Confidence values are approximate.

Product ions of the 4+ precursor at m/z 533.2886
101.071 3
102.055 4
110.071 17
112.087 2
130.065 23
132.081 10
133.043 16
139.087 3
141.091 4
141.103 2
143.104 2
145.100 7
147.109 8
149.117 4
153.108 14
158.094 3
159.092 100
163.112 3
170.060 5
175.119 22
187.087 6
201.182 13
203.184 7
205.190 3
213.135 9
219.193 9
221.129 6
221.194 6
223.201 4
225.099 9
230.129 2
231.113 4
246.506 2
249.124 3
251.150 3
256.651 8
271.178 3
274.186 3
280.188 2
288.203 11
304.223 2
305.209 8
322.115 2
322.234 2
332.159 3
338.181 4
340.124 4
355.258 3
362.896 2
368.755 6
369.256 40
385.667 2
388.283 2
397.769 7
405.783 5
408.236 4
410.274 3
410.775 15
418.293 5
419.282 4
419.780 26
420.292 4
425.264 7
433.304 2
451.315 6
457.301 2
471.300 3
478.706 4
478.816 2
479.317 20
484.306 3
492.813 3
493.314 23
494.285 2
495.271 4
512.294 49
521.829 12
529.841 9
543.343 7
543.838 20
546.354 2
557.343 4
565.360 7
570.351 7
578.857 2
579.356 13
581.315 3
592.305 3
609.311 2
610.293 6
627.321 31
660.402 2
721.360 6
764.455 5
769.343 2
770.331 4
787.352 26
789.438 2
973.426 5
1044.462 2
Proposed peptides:
#1 [iTRAQ8plex]-K[iTRAQ8plex]TFTAWC[Carbamidomethyl]N[Deamidated]SHLR (confidence 99%)
PTMs: an iTRAQ 8-plex tag on the N-terminus, an iTRAQ 8-plex tag on K1, carbamidomethylation on C7 and deamidation on N8 | Chemical formula: C81[13C]14H148N26[15N]2O25S | Mass error: -2.3 ppm | Bonds covered: 11 of 11 | Observed mass: 2129.125 Da | Order not fixed by the main ion series: none
Fragment assignments: immonium H = 110.071; immonium R-NH3 = 112.087; immonium C(cam) = 133.043; y1-NH3 = 158.094; immonium W = 159.092; y1 = 175.119; y3++ = 213.135; internal-TF-CO = 221.129; internal-SH = 225.099; internal-TF-H2O = 231.113; internal-TF = 249.124; internal-HL = 251.150; y4++ = 256.651; y2-NH3 = 271.178; y2 = 288.203; internal-N[Deamidated]SH-H2O = 322.115; internal-SHL = 338.181; internal-N[Deamidated]SH = 340.124; b1++ = 369.256; y6-NH3++ = 385.667; y3-NH3 = 408.236; b2-H2O++ = 410.775; b2++ = 419.780; y3 = 425.264; y7-NH3++ = 478.706; b3-H2O++ = 484.306; b3++ = 493.314; y4-H2O = 494.285; y4-NH3 = 495.271; y4 = 512.294; b4++ = 543.838; b5-H2O++ = 570.351; b5++ = 579.356; y5-H2O = 609.311; y5-NH3 = 610.293; y5 = 627.321; y6-H2O = 769.343; y6-NH3 = 770.331; y6 = 787.352; y7 = 973.426; y8 = 1044.462

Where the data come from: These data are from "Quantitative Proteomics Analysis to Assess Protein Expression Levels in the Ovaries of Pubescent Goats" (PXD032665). Organism of origin: Capra hircus. Protease used: trypsin. Acquired on Q Exactive HF.